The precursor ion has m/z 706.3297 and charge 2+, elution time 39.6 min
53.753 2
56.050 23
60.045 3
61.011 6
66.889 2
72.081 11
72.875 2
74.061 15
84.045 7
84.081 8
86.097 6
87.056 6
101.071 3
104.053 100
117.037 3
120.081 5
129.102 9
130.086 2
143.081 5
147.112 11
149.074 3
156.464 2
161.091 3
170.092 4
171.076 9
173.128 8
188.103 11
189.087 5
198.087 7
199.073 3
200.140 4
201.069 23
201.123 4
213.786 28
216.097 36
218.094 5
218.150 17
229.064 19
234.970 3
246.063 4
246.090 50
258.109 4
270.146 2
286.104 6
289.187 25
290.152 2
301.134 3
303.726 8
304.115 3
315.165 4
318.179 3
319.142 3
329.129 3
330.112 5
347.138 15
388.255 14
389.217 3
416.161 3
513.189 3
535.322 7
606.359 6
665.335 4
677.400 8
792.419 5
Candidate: MNTSDADAAFVAAK (99%)
Modifications: none
Elemental formula: C59H94N16O22S
Intensity explained: 75%
Protein match: Lactoylglutathione lyase-like protein (FTRO_0013530, A0A3F3GZ87)
Residues: 74-87
Neutral mass: 1410.645 Da
Peptide ends: one end was not made by the enzyme
Residues the ladder does not order: M1-N2, S4-A6
Peak assignments:
y1: 147.112
y2: 218.150
y3: 289.187
y4: 388.255
y5: 535.322
y6: 606.359
y7: 677.400
y8: 792.419
b2: 246.090
b3: 347.138
y1-H2O: 129.102
y1-NH3: 130.086
y2-H2O: 200.140
y2-NH3: 201.123
b2-NH3: 229.064
b3-H2O: 329.129
b3-NH3: 330.112
b4-H2O: 416.161
a2: 218.094
a3: 319.142
int. AA: 143.081
int. TS-CO: 161.091
int. TS-H2O: 171.076
int. NT-CO: 188.103
int. TS: 189.087
int. NT-H2O: 198.087
int. NT: 216.097
int. ADA: 258.109
int. TSD-H2O: 286.104
int. AAF: 290.152
int. TSD: 304.115
int. AFV: 318.179
int. AAFV: 389.217
immonium S: 60.045
immonium V: 72.081
immonium T: 74.061
immonium K-NH3: 84.081
immonium N: 87.056
immonium M: 104.053
immonium F: 120.081

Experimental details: The sample originates from Fructobacillus tropaeoli. Sample details: strain: CRL 2034; material: cell-free extract; medium: MRSf; time: 24 h growth; extract: size-exclusion chromatography selenium peak fraction, trypsin digest. Protease: trypsin. MS instrument: Q Exactive HF | fragmentation: HCD.